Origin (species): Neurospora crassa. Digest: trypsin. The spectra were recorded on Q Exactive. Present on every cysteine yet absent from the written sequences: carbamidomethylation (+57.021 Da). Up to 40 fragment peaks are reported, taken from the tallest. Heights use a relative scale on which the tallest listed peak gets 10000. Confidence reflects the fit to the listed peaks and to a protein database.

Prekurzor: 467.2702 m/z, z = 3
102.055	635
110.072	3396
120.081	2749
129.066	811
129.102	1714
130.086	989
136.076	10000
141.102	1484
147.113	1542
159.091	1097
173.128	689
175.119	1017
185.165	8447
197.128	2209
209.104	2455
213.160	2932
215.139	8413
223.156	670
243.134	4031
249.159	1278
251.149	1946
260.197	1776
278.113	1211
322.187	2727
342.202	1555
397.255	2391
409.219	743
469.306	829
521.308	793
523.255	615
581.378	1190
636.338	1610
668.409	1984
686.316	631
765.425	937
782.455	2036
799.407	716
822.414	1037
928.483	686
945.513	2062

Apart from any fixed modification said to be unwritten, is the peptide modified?
No, none to report.

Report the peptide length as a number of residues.
The peptide has 12 residues.

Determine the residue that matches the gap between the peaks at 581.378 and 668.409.
For a gap of 87.031, the match is serine (S), with residue mass 87.032.

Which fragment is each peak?
147.113: y1+ +K
260.197: y2+ +L
397.255: y3+ +H
581.378: y5+ +IA
668.409: y6+ +S
782.455: y7+ +N
945.513: y8+ +Y
213.160: b2+ +VL
342.202: b3+ +E
129.102: y1-H2O+
130.086: y1-NH3+
765.425: y7-NH3+
928.483: y8-NH3+
185.165: a2+
209.104: AH internal
215.139: LE-CO internal
223.156: HL-CO internal
243.134: LE internal
251.149: HL internal
278.113: YN internal
322.187: IAH internal
409.219: SIAH internal
102.055: immonium E
110.072: immonium H
136.076: immonium Y

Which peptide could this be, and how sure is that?
VLEIYNSIAHLK
Match confidence: very high

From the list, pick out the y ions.
y1, y2, y3, y5, y6, y7 and y8.

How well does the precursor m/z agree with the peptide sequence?
The deviation from the calculated m/z of 467.2696 is +1.2 ppm.

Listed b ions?
b2 and b3.